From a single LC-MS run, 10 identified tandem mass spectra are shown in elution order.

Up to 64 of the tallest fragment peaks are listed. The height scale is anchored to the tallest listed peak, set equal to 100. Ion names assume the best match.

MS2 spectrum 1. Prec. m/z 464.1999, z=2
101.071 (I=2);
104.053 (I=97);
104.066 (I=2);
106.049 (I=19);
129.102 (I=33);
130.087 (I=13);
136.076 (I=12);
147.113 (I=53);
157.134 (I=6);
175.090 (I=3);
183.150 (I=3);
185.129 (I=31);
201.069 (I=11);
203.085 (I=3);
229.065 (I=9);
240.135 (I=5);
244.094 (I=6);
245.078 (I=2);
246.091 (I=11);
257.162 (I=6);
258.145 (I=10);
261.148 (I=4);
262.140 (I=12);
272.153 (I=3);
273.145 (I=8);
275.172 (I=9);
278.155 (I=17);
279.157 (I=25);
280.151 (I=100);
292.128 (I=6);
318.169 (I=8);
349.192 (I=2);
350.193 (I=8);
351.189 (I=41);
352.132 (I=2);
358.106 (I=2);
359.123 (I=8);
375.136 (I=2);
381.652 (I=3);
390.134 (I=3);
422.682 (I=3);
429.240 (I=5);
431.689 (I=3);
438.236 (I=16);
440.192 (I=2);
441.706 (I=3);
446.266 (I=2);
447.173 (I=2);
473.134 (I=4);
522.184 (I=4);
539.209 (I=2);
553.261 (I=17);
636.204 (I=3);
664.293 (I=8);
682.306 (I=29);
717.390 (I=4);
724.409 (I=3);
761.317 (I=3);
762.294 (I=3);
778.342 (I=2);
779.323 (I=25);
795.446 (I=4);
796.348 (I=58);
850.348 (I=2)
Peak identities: 147.113 -> y1, 275.172 -> y2, 438.236 -> y3, 553.261 -> y4, 682.306 -> y5, 796.348 -> y6, 246.091 -> b2, 375.136 -> b3, 129.102 -> y1-18, 130.087 -> y1-17, 257.162 -> y2-18, 258.145 -> y2-17, 664.293 -> y5-18, 778.342 -> y6-18, 779.323 -> y6-17, 229.065 -> b2-17, 358.106 -> b3-17, 473.134 -> b4-17, 636.204 -> b5-17, 244.094 -> NE internal, 245.078 -> ED internal, 292.128 -> YQ internal, 359.123 -> NED internal, 522.184 -> NEDY internal, 101.071 -> Imm-Q, 104.053 -> Imm-M, 136.076 -> Imm-Y
Sequences that fit: {"MNEDYQK": "firm, 99%"}
Protein match: Formylmethanofuran dehydrogenase subunit E related protein (MMP0965, Q6LYM5)
Residues whose order the peaks leave open: none

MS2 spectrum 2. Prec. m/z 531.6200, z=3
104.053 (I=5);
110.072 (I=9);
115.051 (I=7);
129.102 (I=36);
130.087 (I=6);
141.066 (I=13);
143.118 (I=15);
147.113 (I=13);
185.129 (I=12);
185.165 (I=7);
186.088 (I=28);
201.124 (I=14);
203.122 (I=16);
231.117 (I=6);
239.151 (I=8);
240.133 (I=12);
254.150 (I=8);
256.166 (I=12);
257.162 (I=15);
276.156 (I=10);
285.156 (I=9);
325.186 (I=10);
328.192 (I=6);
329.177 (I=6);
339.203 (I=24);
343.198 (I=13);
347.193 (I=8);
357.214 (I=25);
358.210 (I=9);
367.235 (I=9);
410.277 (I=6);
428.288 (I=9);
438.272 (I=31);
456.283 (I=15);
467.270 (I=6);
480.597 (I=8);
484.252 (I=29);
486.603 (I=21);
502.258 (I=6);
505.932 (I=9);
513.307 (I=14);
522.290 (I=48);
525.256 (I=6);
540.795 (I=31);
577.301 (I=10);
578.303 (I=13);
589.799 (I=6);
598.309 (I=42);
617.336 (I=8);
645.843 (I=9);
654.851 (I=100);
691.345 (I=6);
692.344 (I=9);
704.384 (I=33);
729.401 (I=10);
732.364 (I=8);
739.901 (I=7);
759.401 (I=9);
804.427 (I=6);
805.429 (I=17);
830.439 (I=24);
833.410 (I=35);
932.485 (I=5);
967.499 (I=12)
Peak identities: 147.113 -> y1, 358.210 -> y3, 502.258 -> y5, 759.401 -> y7, 830.439 -> y8, 967.499 -> y9, 484.252 -> y9^2, 540.795 -> y10^2, 598.309 -> y11^2, 654.851 -> y12^2, 704.384 -> y13^2, 739.901 -> y14^2, 115.051 -> b2, 186.088 -> b3, 285.156 -> b4, 129.102 -> y1-18, 130.087 -> y1-17, 589.799 -> y11-17^2, 645.843 -> y12-18^2, 257.162 -> a4, 110.072 -> Imm-H
Sequences that fit: {"GGAVLDIHAEKGSPNK": "firm, 99%"}
Protein match: Conserved hypothetical archaeal protein (MMP1223, Q6LXX3)
Residues whose order the peaks leave open: E10-K11, G12-S13, P14-N15
Likely interfering peptide: MVTDSQGGLR, charge 2, m/z 532.27; its peaks: 231.117 -> b2, 617.336 -> y6, 732.364 -> y7, 833.410 -> y8, 932.485 -> y9

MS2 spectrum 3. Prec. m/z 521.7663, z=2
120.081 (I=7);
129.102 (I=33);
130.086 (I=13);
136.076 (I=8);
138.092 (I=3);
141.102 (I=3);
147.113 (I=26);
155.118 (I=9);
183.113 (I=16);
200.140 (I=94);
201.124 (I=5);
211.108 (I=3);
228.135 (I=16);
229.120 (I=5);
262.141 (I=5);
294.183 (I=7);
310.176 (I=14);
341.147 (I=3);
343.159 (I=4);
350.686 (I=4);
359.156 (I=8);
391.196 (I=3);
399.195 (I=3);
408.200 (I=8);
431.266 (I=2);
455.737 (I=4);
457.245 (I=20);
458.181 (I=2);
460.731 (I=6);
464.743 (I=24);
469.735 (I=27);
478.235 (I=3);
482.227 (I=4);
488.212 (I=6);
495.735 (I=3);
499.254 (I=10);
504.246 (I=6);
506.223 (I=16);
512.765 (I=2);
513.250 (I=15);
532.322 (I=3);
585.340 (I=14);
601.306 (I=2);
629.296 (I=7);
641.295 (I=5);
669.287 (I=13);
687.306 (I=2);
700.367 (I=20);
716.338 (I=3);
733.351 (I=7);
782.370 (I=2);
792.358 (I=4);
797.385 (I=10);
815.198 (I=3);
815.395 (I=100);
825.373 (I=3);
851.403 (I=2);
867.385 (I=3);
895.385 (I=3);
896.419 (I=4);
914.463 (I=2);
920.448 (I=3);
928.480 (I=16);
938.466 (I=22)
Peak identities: 147.113 -> y1, 310.176 -> y2, 457.245 -> y3, 585.340 -> y4, 700.367 -> y5, 350.686 -> y5^2, 815.395 -> y6, 408.200 -> y6^2, 928.480 -> y7, 464.743 -> y7^2, 228.135 -> b2, 343.159 -> b3, 733.351 -> b6, 896.419 -> b7, 129.102 -> y1-18, 130.086 -> y1-17, 797.385 -> y6-18, 399.195 -> y6-18^2, 455.737 -> y7-18^2, 211.108 -> b2-17, 200.140 -> a2, 513.250 -> prec-17^2, 201.124 -> LD-28 internal, 229.120 -> LD internal, 359.156 -> DDK internal, 391.196 -> DKF internal, 506.223 -> DDKF internal, 120.081 -> Imm-F, 136.076 -> Imm-Y
Sequences that fit: {"NLDDKFYK": "firm, 99%"}
Protein match: Glutamate-1-semialdehyde 2,1-aminomutase (hemL, Q6M0P5)
Residues whose order the peaks leave open: none

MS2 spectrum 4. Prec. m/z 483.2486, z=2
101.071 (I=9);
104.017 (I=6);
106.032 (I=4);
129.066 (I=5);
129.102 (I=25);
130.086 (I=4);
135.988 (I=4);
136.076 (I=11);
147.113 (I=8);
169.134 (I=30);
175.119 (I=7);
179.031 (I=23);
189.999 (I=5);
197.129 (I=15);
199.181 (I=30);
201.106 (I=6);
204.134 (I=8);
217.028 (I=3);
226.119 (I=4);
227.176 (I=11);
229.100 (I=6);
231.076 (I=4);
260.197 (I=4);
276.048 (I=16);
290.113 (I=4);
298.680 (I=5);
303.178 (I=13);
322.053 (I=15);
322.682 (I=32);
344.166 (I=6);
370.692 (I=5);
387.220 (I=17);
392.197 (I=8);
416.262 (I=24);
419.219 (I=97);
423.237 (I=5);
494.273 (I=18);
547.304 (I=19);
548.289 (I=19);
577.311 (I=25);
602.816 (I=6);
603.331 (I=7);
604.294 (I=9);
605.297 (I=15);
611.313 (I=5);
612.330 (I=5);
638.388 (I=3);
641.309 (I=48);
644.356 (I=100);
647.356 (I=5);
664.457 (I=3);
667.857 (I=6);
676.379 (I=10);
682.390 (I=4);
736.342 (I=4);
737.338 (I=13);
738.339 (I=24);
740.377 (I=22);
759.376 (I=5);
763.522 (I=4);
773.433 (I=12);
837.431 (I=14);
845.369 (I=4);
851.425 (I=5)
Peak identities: 175.119 -> y1, 423.237 -> y3, 494.273 -> y4, 641.309 -> y5, 740.377 -> y6, 370.692 -> y6^2, 837.431 -> y7, 419.219 -> y7^2, 129.066 -> b2, 226.119 -> b3, 577.311 -> y5-64, 676.379 -> y6-64, 773.433 -> y7-64, 387.220 -> y7-64^2, 101.071 -> a2, 344.166 -> PVM[Oxidation] internal
Sequences that fit: {"GAPVM[Oxidation]AFTR": "firm, 99%"}
Protein match: Pyruvate synthase subunit PorC (porC, Q6LX45)
Residues whose order the peaks leave open: G1-A2, F7-T8

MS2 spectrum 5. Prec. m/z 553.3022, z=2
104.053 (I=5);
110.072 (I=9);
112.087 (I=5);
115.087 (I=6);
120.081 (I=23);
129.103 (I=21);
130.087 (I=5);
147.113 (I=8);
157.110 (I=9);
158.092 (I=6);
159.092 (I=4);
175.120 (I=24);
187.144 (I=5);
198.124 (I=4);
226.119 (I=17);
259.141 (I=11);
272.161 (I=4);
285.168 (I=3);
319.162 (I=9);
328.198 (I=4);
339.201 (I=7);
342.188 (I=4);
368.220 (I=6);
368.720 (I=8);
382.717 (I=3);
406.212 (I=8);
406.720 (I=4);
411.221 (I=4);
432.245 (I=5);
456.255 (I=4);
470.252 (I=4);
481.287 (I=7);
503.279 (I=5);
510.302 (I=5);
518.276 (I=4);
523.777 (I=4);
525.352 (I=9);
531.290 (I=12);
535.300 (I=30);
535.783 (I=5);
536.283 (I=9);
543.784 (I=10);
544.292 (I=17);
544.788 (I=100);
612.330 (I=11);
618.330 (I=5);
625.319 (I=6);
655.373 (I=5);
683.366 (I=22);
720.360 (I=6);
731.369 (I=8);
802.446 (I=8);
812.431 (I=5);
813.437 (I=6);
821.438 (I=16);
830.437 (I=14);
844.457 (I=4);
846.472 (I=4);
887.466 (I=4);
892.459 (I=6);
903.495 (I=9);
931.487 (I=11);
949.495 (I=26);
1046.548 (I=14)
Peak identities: 175.120 -> y1, 625.319 -> y5, 821.438 -> y7, 411.221 -> y7^2, 949.495 -> y9, 285.168 -> b3, 481.287 -> b5, 612.330 -> b6, 683.366 -> b7, 342.188 -> b7^2, 830.437 -> b8, 931.487 -> b9, 157.110 -> y1-18, 158.092 -> y1-17, 259.141 -> y2-17, 406.212 -> y3-17, 812.431 -> b8-18, 406.720 -> b8-18^2, 655.373 -> a7, 802.446 -> a8, 903.495 -> a9, 544.292 -> prec-18^2, 544.788 -> prec-17^2, 226.119 -> GAP internal, 104.053 -> Imm-M, 112.087 -> Imm-R-17, 120.081 -> Imm-F
Sequences that fit: {"RGAPVMAFTR": "firm, 99%"}
Protein match: Pyruvate synthase subunit PorC (porC, Q6LX45)
Residues whose order the peaks leave open: G2-A3, P4-V5
Likely interfering peptide: FGHKPLMINNAIGDK, charge 3, m/z 552.30; its peaks: 147.113 -> y1, 319.162 -> y3, 432.245 -> y4, 470.252 -> b4, 731.369 -> y7, 844.457 -> y8

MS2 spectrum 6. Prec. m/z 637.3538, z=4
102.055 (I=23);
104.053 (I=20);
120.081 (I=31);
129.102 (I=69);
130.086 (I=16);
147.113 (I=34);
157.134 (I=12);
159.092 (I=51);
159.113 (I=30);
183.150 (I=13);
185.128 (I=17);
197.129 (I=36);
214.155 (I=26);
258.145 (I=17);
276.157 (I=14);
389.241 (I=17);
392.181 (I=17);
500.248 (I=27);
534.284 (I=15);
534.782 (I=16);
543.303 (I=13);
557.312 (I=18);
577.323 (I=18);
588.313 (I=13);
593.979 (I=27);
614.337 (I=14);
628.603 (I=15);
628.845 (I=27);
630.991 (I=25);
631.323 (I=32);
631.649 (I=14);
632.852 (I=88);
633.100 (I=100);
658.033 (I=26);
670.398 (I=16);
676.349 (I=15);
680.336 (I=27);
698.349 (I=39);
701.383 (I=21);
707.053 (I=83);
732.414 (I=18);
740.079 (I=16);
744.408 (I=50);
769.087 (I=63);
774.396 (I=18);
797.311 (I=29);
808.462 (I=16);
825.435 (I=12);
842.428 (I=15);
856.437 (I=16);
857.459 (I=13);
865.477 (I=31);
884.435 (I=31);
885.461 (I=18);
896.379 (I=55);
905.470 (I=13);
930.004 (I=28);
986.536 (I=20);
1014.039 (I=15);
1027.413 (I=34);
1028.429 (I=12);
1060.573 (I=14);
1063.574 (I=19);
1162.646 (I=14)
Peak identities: 147.113 -> y1, 276.157 -> y2, 389.241 -> y3, 732.414 -> y6, 744.408 -> y13^2, 808.462 -> y14^2, 865.477 -> y15^2, 577.323 -> y15^3, 930.004 -> y16^2, 986.536 -> y17^2, 658.033 -> y17^3, 707.053 -> y18^3, 740.079 -> y19^3, 769.087 -> y20^3, 129.102 -> y1-18, 130.086 -> y1-17, 258.145 -> y2-18, 614.337 -> y5-17, 557.312 -> b5-18, 670.398 -> b6-18, 1014.039 -> b18-18^2, 214.155 -> a2, 632.852 -> prec-18^4, 633.100 -> prec-17^4, 102.055 -> Imm-E, 120.081 -> Imm-F
Sequences that fit: {"QLSVFLENKSGRLNEVTEILEK": "firm, 99%"}
Protein match: Acetohydroxyacid synthase small subunit Related (MMP0716, Q6LZB3)
Residues whose order the peaks leave open: Q1-L2, S10-V16, T17-I19

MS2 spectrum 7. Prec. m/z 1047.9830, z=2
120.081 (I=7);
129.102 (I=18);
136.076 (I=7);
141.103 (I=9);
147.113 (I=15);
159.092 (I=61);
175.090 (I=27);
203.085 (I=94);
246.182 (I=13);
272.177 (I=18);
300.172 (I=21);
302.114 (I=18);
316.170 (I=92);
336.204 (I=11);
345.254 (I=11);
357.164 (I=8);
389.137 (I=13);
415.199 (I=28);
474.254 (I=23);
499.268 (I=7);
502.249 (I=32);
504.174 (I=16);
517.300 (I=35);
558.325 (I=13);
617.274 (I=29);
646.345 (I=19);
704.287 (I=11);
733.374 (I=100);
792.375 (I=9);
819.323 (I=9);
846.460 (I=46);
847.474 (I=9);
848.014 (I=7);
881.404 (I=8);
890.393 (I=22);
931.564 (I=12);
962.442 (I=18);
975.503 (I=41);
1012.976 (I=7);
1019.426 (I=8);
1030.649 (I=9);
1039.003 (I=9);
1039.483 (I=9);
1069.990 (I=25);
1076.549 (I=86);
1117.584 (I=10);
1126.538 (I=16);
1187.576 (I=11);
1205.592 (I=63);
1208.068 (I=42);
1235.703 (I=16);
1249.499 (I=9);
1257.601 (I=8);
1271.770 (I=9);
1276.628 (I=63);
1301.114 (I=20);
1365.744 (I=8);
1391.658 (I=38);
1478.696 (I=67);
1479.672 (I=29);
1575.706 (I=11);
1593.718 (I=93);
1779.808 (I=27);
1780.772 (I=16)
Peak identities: 147.113 -> y1, 246.182 -> y2, 345.254 -> y3, 517.300 -> y5, 646.345 -> y6, 733.374 -> y7, 846.460 -> y8, 975.503 -> y9, 1076.549 -> y10, 1205.592 -> y11, 1276.628 -> y12, 1391.658 -> y13, 1478.696 -> y14, 1593.718 -> y15, 1779.808 -> y16, 203.085 -> b2, 316.170 -> b3, 502.249 -> b4, 617.274 -> b5, 1249.499 -> b11, 129.102 -> y1-18, 1187.576 -> y11-18, 1575.706 -> y15-18, 881.404 -> y16-18^2, 175.090 -> a2, 474.254 -> a4, 272.177 -> LW-28 internal, 300.172 -> LW internal, 302.114 -> WD internal, 415.199 -> LWD internal, 504.174 -> WDSD internal, 159.092 -> Imm-W
Sequences that fit: {"MALWDSDAETEISEGDVVK": "firm, 99%"}
Protein match: Replication protein A (rpa, Q6LYF9)
Residues whose order the peaks leave open: M1-A2, G15-D16

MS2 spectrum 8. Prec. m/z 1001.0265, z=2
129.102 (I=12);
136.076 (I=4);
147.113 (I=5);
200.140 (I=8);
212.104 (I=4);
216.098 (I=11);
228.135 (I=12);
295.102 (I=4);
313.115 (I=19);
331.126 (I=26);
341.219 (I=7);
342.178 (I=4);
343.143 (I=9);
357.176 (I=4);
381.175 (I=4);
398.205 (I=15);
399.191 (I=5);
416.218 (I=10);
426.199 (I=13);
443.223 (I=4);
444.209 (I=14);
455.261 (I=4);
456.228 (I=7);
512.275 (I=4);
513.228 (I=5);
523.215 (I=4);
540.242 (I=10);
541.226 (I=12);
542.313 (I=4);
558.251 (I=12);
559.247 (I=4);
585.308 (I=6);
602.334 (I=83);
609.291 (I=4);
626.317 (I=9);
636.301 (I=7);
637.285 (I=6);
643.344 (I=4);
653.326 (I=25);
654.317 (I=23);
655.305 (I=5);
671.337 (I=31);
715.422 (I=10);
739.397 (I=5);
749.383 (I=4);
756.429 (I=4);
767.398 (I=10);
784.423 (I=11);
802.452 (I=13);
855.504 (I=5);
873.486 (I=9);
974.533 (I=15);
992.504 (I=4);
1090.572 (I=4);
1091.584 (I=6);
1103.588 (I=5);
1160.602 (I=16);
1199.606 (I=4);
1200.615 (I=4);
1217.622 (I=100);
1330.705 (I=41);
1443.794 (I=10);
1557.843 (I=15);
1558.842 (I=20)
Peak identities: 147.113 -> y1, 602.334 -> y5, 715.422 -> y6, 802.452 -> y7, 873.486 -> y8, 974.533 -> y9, 1103.588 -> y10, 1160.602 -> y11, 1217.622 -> y12, 1330.705 -> y13, 1443.794 -> y14, 1557.843 -> y15, 331.126 -> b3, 444.209 -> b4, 558.251 -> b5, 671.337 -> b6, 784.423 -> b7, 129.102 -> y1-18, 585.308 -> y5-17, 313.115 -> b3-18, 426.199 -> b4-18, 540.242 -> b5-18, 541.226 -> b5-17, 653.326 -> b6-18, 654.317 -> b6-17, 767.398 -> b7-17, 416.218 -> a4, 643.344 -> a6, 756.429 -> a7, 992.504 -> prec-17^2, 200.140 -> NI-28 internal, 212.104 -> PN internal, 228.135 -> NI internal, 341.219 -> INL internal, 342.178 -> NIN internal, 343.143 -> PNM internal, 357.176 -> IGGE internal, 455.261 -> NINL internal, 456.228 -> LPNM internal, 1558.842 -> y15 isotope
Sequences that fit: {"ESNINLIGGETASLPNMIK": "firm, 99%"}
Protein match: Phosphoribosylformylglycinamidine cyclo-ligase (purM, Q6LXU3)
Residues whose order the peaks leave open: E1-N3, P15-I18

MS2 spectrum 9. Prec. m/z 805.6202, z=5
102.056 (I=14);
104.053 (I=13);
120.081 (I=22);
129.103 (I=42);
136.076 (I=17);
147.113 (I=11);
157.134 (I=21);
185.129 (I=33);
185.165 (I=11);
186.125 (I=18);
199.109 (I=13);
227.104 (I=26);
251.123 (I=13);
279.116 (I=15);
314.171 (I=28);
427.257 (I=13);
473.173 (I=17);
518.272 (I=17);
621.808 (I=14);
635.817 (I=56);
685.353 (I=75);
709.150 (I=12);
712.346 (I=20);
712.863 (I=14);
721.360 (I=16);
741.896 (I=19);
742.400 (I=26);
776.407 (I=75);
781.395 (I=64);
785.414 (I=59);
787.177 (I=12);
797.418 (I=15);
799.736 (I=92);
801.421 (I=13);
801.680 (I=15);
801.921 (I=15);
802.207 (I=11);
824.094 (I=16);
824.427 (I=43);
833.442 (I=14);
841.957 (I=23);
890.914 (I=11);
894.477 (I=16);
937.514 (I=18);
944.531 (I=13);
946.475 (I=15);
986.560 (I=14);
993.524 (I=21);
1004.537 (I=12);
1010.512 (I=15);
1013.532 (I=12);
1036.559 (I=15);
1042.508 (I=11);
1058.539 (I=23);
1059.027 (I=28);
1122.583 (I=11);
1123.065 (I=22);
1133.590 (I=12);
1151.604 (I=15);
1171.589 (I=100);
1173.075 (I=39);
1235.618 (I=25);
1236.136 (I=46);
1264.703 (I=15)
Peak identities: 147.113 -> y1, 1004.537 -> y9, 1151.604 -> y10, 1264.703 -> y11, 1058.539 -> y18^2, 1123.065 -> y19^2, 1171.589 -> y20^2, 781.395 -> y20^3, 635.817 -> b11^2, 685.353 -> b12^2, 741.896 -> b13^2, 785.414 -> b14^2, 841.957 -> b15^2, 129.103 -> y1-18, 1133.590 -> y10-18, 776.407 -> b14-18^2, 833.442 -> b15-17^2, 946.475 -> b17-17^2, 802.207 -> prec-17^5, 199.109 -> PE-28 internal, 227.104 -> PE internal, 473.173 -> PEMD internal, 102.056 -> Imm-E, 104.053 -> Imm-M, 120.081 -> Imm-F, 136.076 -> Imm-Y, 742.400 -> b13^2 isotope
Sequences that fit: {"KEYKHPAGLMDVLSIPEMDETYLVLFDESGRISLK": "good, 90%"}
Protein match: Small ribosomal subunit protein eS4 (rps4e, P62428)
Residues whose order the peaks leave open: K1-D11, M18-V24, D27-L34

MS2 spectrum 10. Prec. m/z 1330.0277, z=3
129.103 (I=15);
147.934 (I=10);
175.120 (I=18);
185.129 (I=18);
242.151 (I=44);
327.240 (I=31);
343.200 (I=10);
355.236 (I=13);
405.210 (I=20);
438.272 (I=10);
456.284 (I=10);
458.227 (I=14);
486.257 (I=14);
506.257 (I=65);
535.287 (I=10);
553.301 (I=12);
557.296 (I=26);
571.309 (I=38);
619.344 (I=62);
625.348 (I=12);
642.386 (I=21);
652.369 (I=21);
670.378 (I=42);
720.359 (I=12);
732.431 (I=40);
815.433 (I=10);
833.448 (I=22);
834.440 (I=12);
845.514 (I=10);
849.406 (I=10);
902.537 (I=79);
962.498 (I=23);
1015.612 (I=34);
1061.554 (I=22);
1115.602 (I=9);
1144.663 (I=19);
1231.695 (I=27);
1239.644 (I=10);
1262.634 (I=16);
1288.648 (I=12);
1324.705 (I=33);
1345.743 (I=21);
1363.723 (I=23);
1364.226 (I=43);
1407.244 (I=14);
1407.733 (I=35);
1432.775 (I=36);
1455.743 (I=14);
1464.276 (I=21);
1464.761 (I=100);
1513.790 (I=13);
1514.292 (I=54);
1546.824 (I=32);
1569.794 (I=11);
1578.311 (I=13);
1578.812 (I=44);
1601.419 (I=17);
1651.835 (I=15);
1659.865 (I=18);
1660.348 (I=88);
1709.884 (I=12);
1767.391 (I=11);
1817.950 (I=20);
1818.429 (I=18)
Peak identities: 175.120 -> y1, 405.210 -> y3, 506.257 -> y4, 619.344 -> y5, 732.431 -> y6, 845.514 -> y7, 902.537 -> y8, 1015.612 -> y9, 1144.663 -> y10, 1231.695 -> y11, 1345.743 -> y12, 1432.775 -> y13, 1546.824 -> y14, 1115.602 -> y20^2, 1363.723 -> y25^2, 1407.244 -> y26^2, 1464.276 -> y27^2, 1513.790 -> y28^2, 1578.311 -> y29^2, 1659.865 -> y30^2, 185.129 -> b2, 242.151 -> b3, 355.236 -> b4, 456.284 -> b5, 571.309 -> b6, 670.378 -> b7, 833.448 -> b8, 962.498 -> b9, 1061.554 -> b10, 1262.634 -> b12, 1455.743 -> y27-17^2, 1569.794 -> y29-17^2, 438.272 -> b5-18, 553.301 -> b6-18, 652.369 -> b7-18, 815.433 -> b8-18, 327.240 -> a4, 642.386 -> a7, 343.200 -> AGLT internal, 1364.226 -> y25^2 isotope, 1578.812 -> y29^2 isotope
Sequences that fit: {"LAGLTDVYEVNSPEQAAKAIEELNSNSEIGLIITTER": "firm, 99%"}
Protein match: A-type ATP synthase subunit F (atpF, Q6LYE8)
Residues whose order the peaks leave open: L1-A2, P13-A17, K18-L23, T35-E36

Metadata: Organisms in this study: Nitratidesulfovibrio vulgaris str. Hildenborough and Methanococcus maripaludis S2. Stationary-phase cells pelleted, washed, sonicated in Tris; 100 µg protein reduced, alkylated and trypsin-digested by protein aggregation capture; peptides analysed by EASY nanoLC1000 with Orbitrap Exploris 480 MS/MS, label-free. Peptides were generated by digestion with trypsin. Instrument: Orbitrap Exploris 480; fragmentation: HCD.